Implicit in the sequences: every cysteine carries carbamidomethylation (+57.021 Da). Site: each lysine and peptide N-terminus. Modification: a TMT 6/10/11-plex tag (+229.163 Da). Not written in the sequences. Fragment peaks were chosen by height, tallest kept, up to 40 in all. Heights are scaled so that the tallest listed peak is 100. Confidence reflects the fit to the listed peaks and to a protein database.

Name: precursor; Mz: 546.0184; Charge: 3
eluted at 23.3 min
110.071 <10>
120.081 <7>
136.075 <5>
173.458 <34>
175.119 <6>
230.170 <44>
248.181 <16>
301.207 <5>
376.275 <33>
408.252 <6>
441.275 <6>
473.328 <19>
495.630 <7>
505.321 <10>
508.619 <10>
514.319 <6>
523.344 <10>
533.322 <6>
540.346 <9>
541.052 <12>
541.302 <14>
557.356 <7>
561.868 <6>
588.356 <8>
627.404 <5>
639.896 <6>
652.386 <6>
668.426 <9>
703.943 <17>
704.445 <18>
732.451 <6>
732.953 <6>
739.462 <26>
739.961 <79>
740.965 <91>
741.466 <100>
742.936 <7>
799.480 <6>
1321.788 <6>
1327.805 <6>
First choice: ANVIKEFK (prob. 99%)
Mods: only the fixed ones; Formula: C68[13C]12H133N14[15N]3O18; Calculated monoisotopic mass: 1635.0328 Da; Intensity explained: 23%; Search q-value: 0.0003; Protein match: Izumo sperm-egg fusion protein 2 (IZUMO2, Q6UXV1); Protein positions: 115-122; Order not shown by the fragments: N2-V3
Fragment annotation:
110.071 <10> [?]
120.081 <7> [F immonium]
136.075 <5> [?]
173.458 <34> [?]
175.119 <6> [?]
230.170 <44> [cleaved tag]
248.181 <16> [?]
301.207 <5> [b_1]
376.275 <33> [y_1]
408.252 <6> [?]
441.275 <6> [?]
473.328 <19> [?]
495.630 <7> [?]
505.321 <10> [y_4^2+]
508.619 <10> [?]
514.319 <6> [b_3]
523.344 <10> [y_2]
533.322 <6> [?]
540.346 <9> [p-17^3+]
541.052 <12> [?]
541.302 <14> [?]
557.356 <7> [b_6^2+]
561.868 <6> [y_5^2+]
588.356 <8> [?]
627.404 <5> [b_4]
639.896 <6> [?]
652.386 <6> [y_3]
668.426 <9> [y_7^2+]
703.943 <17> [?]
704.445 <18> [?]
732.451 <6> [?]
732.953 <6> [?]
739.462 <26> [?]
739.961 <79> [?]
740.965 <91> [?]
741.466 <100> [?]
742.936 <7> [?]
799.480 <6> [?]
1321.788 <6> [?]
1327.805 <6> [?]

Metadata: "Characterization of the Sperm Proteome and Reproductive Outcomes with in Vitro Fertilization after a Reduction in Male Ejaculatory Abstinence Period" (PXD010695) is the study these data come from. Organism(s): Homo sapiens. Recorded for this sample: material: sperm from semen; clinical group: normal. Proteolysis was carried out with trypsin. These are HCD spectra acquired on Orbitrap Fusion.